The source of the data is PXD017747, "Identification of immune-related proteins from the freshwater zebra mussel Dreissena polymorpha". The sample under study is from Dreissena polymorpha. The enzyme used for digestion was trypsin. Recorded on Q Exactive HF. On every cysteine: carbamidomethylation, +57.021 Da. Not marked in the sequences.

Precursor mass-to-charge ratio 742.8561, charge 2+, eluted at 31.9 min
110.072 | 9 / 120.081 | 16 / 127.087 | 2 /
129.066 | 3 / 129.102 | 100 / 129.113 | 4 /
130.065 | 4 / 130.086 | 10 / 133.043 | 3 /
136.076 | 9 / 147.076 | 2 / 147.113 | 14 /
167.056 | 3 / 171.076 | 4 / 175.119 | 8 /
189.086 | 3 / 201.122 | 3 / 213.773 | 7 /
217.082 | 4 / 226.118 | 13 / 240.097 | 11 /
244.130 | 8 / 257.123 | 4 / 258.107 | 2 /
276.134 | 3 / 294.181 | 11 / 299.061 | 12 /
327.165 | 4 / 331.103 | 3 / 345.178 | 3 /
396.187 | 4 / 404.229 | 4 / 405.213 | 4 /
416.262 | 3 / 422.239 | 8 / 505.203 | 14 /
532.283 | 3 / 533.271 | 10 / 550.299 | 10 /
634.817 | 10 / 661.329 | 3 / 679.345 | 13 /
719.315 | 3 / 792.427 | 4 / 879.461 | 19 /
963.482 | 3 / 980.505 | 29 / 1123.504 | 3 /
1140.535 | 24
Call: TDKCTSLEQQFK (confident)
Precursor mass error: -0.0 ppm; Share of listed intensity explained: 79%; Bond coverage: 10 of 11; Protein: EF-hand domain-containing protein (DPMN_061345, A0A9D4HJ55); Protein positions: 73-84; Observed mass: 1483.698 Da
Peaks accounted for:
mz,ion
120.081,Imm-F
129.102,y1-18
130.086,y1-17
133.043,Imm-C(cam)
147.113,y1
189.086,a2
201.122,SL internal
217.082,b2
240.097,EQ-18 internal
244.130,DK internal
257.123,QQ internal
258.107,EQ internal
276.134,QF internal
294.181,y2
327.165,b3-18
345.178,b3
404.229,y3-18
405.213,y3-17
422.239,y3
505.203,b4
533.271,y4-17
550.299,y4
634.817,y10^2
661.329,y5-18
679.345,y5
792.427,y6
879.461,y7
963.482,y8-17
980.505,y8
1123.504,y9-17
1140.535,y9